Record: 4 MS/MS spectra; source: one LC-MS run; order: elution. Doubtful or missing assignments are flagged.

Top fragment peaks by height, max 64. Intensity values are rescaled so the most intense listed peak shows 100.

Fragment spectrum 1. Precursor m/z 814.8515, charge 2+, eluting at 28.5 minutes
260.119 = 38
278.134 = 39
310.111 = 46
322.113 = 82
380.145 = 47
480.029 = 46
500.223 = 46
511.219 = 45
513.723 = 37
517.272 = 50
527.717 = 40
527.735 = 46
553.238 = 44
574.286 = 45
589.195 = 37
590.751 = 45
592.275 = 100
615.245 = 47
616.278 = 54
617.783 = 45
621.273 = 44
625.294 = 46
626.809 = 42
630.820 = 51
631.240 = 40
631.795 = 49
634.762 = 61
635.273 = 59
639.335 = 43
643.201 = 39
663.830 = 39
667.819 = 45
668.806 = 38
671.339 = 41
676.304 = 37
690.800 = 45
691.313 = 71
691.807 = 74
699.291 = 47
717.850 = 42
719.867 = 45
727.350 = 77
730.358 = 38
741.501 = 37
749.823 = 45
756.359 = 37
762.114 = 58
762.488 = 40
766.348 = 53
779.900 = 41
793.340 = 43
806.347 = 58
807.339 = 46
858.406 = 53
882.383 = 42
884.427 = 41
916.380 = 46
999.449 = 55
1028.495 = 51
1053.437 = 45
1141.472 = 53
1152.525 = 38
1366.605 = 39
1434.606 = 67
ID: (cam)-HGSYEDAVHSGALND
ID confidence: 20%
Other candidates: H(cam)GSYEDAVHSGALND 15%
The fragments leave the site open.
Assigned peaks (best match): 631.24 is b5+ | 634.76 is b12++ | 691.31 is b13++ | 806.35 is precursor-NH3++ | 916.38 is b8+ | 1053.44 is b9+ | 1434.61 is y14+

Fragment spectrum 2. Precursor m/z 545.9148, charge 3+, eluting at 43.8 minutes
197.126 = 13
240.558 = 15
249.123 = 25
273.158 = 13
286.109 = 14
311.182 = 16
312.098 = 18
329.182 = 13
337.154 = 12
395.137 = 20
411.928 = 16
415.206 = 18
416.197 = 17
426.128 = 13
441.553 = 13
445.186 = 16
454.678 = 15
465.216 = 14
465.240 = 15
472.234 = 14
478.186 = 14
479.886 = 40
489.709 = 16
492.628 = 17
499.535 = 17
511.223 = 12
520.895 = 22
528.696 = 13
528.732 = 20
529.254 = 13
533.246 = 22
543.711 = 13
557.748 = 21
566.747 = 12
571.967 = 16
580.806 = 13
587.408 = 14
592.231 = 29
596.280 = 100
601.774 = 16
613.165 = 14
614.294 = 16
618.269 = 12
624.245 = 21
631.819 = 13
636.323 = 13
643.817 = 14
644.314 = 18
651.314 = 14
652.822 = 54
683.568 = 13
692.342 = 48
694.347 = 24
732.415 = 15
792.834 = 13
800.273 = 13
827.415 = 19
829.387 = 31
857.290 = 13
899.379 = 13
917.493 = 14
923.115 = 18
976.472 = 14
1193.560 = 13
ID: (cam)-NC(cam)LTNFHGMDLTR
ID confidence: 85%
Other candidates: none found
Taxon: Homo sapiens
Assigned peaks: 329.18 is internal LTN | 415.21 is y7++ | 445.19 is b3+ | 566.75 is b9++ | 596.28 is y10++ | 624.25 is b10++ | 643.82 is y11-H2O++ | 644.31 is y11-NH3++ | 652.82 is y11++ | 692.34 is y6+ | 829.39 is y7+ | 976.47 is y8+

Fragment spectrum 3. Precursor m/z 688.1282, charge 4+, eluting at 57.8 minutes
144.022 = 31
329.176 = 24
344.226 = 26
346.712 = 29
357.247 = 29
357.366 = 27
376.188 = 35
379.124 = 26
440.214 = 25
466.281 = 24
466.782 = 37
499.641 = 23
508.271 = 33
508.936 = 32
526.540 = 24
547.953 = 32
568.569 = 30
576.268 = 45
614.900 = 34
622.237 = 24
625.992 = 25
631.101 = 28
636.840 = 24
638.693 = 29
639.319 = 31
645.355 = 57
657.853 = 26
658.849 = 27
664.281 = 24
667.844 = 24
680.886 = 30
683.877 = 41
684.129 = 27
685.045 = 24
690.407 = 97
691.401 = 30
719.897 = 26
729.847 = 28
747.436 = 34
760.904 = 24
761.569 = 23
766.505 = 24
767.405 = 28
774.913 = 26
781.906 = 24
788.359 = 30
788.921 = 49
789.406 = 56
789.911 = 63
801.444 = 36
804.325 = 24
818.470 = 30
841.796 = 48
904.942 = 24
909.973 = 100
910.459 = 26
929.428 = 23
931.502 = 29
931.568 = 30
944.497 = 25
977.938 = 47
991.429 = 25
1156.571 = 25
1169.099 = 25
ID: EVTQLRH(cam)GVQELEIELQSQLSKK
ID confidence: 20%
Other candidates: EVTQLRHGVQE(cam)LEIELQSQLSKK 10%; (cam)-EVTQLRHGVQELEIELQSQLSKK 5%
The fragments leave the site open.
Assigned peaks (best match): 344.23 is y3-H2O+ | 440.21 is b4-H2O+ | 466.28 is y8++ | 631.10 is y21++++ | 658.85 is b11-H2O++ | 667.84 is b11++ | 683.88 is precursor-NH3++++ | 684.13 is precursor-NH3++++ 13C | 690.41 is y6+ | 788.92 is b13++ | 801.44 is y7-NH3+ | 818.47 is y7+ | 909.97 is b15++ | 931.57 is y8+

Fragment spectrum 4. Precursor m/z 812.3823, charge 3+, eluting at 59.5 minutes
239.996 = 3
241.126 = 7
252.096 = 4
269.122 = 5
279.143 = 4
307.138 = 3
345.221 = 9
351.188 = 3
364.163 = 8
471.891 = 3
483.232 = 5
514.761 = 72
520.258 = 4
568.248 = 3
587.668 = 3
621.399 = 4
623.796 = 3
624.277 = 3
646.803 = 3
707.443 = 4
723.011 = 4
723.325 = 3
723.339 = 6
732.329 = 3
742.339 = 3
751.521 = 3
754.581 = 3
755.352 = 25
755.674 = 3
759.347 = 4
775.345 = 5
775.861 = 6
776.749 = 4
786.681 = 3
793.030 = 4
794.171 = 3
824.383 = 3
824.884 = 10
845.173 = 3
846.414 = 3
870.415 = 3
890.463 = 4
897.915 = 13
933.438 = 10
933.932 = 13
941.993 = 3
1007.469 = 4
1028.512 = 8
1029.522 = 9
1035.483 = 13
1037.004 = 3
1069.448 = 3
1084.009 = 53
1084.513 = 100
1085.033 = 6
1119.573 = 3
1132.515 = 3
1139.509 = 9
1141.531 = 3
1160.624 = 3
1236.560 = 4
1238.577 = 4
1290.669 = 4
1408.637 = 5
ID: (cam)-NPPGFAFVEFEDPRDAEDAVR
ID confidence: 30%
Other candidates: none found
Assigned peaks: 241.13 is a2+ | 252.10 is b2-NH3+ | 269.12 is b2+ | 345.22 is y3+ | 514.76 is y9++ | 520.26 is internal PGFAF | 624.28 is b6-NH3+ | 723.01 is y19+++ | 723.34 is y19+++ 13C | 755.35 is y20+++ | 775.35 is y7+ | 824.38 is y14++ | 870.42 is b8-NH3+ | 897.92 is y15++ | 933.44 is y16++ | 933.93 is y16++ 13C | 1028.51 is y9+ | 1029.52 is y9+ 13C | 1035.48 is y18++ | 1084.01 is y19++ | 1084.51 is y19++ 13C | 1132.52 is y20++

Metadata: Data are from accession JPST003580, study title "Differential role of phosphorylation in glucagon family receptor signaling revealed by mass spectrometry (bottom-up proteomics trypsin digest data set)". Sampled organism(s): Homo sapiens. Recorded for this sample: strain: FreeStyle 293-F; material: cells; treatment: glucagon (1-29); dose: 1 µM; time: 10 min. The protease here was trypsin.